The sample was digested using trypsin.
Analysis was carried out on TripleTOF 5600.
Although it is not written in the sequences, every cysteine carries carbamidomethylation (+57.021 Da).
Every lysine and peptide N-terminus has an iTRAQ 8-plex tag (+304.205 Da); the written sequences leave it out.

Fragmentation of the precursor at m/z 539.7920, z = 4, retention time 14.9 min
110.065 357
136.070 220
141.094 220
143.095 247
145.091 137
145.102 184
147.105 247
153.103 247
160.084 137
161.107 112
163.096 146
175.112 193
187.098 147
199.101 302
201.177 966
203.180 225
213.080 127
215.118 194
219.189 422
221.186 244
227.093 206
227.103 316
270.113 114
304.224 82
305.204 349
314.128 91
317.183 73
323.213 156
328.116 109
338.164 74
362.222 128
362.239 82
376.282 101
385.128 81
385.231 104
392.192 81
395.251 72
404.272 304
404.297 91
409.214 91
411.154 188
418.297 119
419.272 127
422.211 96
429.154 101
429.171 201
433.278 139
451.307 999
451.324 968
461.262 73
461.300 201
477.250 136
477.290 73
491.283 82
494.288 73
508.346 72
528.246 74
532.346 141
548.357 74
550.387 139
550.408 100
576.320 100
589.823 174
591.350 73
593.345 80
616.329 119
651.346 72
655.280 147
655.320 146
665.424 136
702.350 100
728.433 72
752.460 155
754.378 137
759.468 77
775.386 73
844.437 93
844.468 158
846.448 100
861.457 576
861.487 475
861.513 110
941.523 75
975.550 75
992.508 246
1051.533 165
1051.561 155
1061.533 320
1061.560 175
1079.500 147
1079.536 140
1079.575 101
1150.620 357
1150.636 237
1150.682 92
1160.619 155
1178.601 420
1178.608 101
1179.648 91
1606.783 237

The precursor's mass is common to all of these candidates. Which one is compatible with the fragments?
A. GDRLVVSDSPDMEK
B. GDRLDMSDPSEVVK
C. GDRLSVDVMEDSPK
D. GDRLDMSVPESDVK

Option D. Matched b and y ions: 3 for A, 8 for B, 3 for C and 11 for D.

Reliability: 99%
What each peak is:
451.324: y1
550.387: y2
665.424: y3
752.460: y4
362.239: b1
317.183: b3^2
861.487: b5
992.508: b6
1079.536: b7
1178.608: b8
589.823: b8^2
1606.783: b12
616.329: b3-NH3
728.433: b4-H2O
844.437: b5-NH3
1061.533: b7-H2O
1160.619: b8-H2O
1051.561: a7
1150.636: a8